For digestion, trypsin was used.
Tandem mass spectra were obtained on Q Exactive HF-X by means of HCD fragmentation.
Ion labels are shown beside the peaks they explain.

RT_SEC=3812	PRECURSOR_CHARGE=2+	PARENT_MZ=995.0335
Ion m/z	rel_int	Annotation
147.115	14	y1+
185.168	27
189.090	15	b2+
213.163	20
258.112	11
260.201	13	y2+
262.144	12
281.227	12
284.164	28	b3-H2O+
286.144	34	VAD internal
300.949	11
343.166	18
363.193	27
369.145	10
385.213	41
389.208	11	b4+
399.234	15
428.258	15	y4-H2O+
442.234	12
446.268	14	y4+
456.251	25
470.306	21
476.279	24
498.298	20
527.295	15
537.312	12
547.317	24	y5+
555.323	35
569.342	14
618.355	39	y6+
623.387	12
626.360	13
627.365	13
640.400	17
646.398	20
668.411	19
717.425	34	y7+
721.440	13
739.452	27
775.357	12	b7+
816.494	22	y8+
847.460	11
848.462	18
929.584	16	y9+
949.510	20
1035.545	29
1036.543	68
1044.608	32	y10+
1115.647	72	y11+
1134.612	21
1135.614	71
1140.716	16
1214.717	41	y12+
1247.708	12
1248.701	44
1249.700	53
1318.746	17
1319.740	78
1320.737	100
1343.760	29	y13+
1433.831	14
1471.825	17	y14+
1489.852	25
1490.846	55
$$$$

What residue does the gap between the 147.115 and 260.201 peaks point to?
Subtraction gives 113.086, which matches the residue mass of leucine or isoleucine (L/I) (113.084).

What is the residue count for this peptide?
Its length is 19 residues.

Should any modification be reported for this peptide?
Modifications to report: none.

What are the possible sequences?
1. TSLSEQEVADLVVATADLK - 0.90

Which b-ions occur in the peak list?
b2, b4 and b7.

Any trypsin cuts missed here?
Missed sites: 0.

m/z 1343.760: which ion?
m/z: 1343.760 | Ion: y13+ | Description: the last 13 residues (EVADLVVATADLK), charge 1+